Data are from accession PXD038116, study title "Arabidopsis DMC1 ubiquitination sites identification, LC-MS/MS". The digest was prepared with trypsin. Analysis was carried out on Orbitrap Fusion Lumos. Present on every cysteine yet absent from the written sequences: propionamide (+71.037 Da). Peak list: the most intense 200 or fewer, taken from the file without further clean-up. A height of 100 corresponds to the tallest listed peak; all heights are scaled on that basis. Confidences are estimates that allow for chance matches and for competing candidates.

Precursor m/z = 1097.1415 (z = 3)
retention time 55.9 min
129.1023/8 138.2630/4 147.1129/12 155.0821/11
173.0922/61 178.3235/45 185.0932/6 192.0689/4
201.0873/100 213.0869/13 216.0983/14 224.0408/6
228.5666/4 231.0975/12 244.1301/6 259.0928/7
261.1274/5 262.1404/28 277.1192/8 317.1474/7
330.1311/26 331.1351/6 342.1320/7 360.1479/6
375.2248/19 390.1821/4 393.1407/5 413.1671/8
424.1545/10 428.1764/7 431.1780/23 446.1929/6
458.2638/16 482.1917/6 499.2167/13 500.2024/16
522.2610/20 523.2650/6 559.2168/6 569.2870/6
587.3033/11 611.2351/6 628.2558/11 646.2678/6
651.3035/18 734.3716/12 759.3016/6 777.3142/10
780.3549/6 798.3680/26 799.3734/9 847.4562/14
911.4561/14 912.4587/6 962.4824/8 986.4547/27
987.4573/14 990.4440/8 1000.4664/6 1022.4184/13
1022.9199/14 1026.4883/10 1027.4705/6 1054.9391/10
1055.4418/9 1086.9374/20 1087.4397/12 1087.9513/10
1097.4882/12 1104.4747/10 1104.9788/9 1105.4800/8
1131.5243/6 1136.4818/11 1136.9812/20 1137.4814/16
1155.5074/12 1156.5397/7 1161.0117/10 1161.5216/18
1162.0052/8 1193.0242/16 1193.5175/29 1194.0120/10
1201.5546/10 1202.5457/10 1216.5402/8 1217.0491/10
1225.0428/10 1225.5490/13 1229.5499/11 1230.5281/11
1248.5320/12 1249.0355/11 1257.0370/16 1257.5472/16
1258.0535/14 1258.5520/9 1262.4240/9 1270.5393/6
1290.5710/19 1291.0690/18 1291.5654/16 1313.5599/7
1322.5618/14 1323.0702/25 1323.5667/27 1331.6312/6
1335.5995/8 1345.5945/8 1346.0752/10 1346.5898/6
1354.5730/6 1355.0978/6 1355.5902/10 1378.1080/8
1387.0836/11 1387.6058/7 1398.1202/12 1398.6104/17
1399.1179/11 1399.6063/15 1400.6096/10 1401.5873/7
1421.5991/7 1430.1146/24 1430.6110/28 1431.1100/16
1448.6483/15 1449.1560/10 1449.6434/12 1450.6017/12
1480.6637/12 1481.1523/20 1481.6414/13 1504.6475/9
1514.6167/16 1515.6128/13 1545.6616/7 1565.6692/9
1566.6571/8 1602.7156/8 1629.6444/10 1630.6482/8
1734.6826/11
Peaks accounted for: y1 = 147.1129; y2 = 262.1404; y3 = 375.2248; y4 = 522.2610; y5 = 651.3035; y6 = 798.3680; y7 = 911.4561; y8 = 1026.4883; y9 = 1155.5074; y10 = 1270.5393; y12 = 1514.6167; y13 = 1629.6444; y16++ = 1022.4184; y17++ = 1086.9374; y18++ = 1136.4818; y19++ = 1193.0242; y20++ = 1257.0370; y21++ = 1322.5618; y23++ = 1430.1146; y24++ = 1480.6637; b2 = 201.0873; b3 = 330.1311; b4 = 431.1780; b6 = 646.2678; b7 = 777.3142; y1-H2O = 129.1023; y2-H2O = 244.1301; y4-CH4SO = 458.2638; y5-CH4SO = 587.3033; y5-H2O++ = 317.1474; y6-CH4SO = 734.3716; y6-H2O = 780.3549; y7-CH4SO = 847.4562; y8-CH4SO = 962.4824; y11-CH4SO = 1335.5995; y17-CH4SO++ = 1054.9391; y18-CH4SO++ = 1104.4747; y20-CH4SO++ = 1225.0428; y20-NH3++ = 1248.5320; y21-CH4SO++ = 1290.5710; y21-H2O++ = 1313.5599; y22-NH3++ = 1378.1080; y23-CH4SO++ = 1398.1202; y23-NH3++ = 1421.5991; y24-CH4SO++ = 1448.6483; b4-H2O = 413.1671; b5-H2O = 500.2024; b6-H2O = 628.2558; b7-H2O = 759.3016; b11-NH3 = 1229.5499; a2 = 173.0922; int. ET-H2O = 213.0869; int. SQ = 216.0983; int. ET = 231.0975; int. EE = 259.0928; int. M[+15.9949]I = 261.1274; int. FE = 277.1192; int. FEM[+15.9949] = 424.1545; b3 iso1 = 331.1351; y4 iso1 = 523.2650; y6 iso1 = 799.3734; y7 iso1 = 912.4587; y16++ iso1 = 1022.9199; y17-CH4SO++ iso1 = 1055.4418; y17++ iso1 = 1087.4397; y18-CH4SO++ iso1 = 1104.9788; y18-CH4SO++ iso2 = 1105.4800; y18++ iso1 = 1136.9812; y18++ iso2 = 1137.4814; y19++ iso1 = 1193.5175; y19++ iso2 = 1194.0120; y20-CH4SO++ iso1 = 1225.5490; y20-NH3++ iso1 = 1249.0355; y20++ iso1 = 1257.5472; y20++ iso2 = 1258.0535; y20++ iso3 = 1258.5520; y21-CH4SO++ iso1 = 1291.0690; y21-CH4SO++ iso2 = 1291.5654; y21++ iso1 = 1323.0702; y21++ iso2 = 1323.5667; y23-CH4SO++ iso1 = 1398.6104; y23-CH4SO++ iso2 = 1399.1179; y23++ iso1 = 1430.6110; y23++ iso2 = 1431.1100; y24-CH4SO++ iso1 = 1449.1560; y12 iso1 = 1515.6128; y13 iso1 = 1630.6482
Proposed sequence: AEETSQMQLVEREEN[+0.9840]DEDEDLFEM[+15.9949]IDK, 98%
Chemical formula: C134H209N33O59S2; Calculated monoisotopic mass: 3288.3810 Da; Precursor mass error: +6.6 ppm; Share of listed intensity explained: 70%; Bonds covered: 21 of 26; Order taken from the database: A1-E2, S5-Q6, R12-E14, D16-E17